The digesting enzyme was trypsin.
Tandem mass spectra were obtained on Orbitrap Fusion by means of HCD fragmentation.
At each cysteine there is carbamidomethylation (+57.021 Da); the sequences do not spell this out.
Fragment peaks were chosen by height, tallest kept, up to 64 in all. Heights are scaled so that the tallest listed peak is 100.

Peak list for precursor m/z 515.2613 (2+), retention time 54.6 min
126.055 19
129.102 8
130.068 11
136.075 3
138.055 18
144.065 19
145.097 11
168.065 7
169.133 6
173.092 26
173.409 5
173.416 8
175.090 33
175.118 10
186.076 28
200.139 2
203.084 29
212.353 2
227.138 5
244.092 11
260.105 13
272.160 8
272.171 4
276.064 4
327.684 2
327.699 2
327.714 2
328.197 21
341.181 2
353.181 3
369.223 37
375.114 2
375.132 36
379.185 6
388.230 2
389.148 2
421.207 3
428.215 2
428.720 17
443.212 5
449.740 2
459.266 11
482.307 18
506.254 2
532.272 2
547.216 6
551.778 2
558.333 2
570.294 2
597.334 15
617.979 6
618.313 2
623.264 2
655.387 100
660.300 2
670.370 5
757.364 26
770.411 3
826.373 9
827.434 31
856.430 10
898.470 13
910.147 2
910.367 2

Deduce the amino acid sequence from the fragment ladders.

The precursor sits at m/z 515.2613 with charge 2+, so the neutral mass is 1028.508 Da.

Starting from water plus a proton (19.018), the y series reads from the C-terminus:
y1 175.118: +156.100 = R
y3 388.230: +213.112 = maybe G + R, or N + V; order not shown
y4 459.266: +71.036 = A
y5 558.333: +99.067 = V
y6 655.387: +97.054 = P
y7 770.411: +115.024 = D
y8 827.434: +57.023 = G
y9 898.470: +71.036 = A
Final y -> MH+: 131.05 = M

Beginning at a proton (1.007), read the b ions from the N-terminus:
b2 203.084: +202.077 = maybe A + M, or D + S, or T + T; order not shown
b3 260.105: +57.021 = G
b4 375.132: +115.027 = D

Putting the steps together: MAGDPVA[213.112]R. This is not a full sequence.

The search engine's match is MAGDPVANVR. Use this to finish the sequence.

213.112 Da is NV, whose residues add up to 213.111.
The whole peptide comes to 1028.507 Da, against 1028.508 measured.

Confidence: 99%
Assignments: a2 at 175.090 | y1 at 175.118 | b2 at 203.084 | internal AGD at 244.092 | b3 at 260.105 | y6^2+ at 328.197 | b4 at 375.132 | y3 at 388.230 | y9^2+ at 449.740 | y4 at 459.266 | parent-H2O^2+ at 506.254 | y5 at 558.333 | y6 at 655.387 | y7 at 770.411 | y8 at 827.434 | y9 at 898.470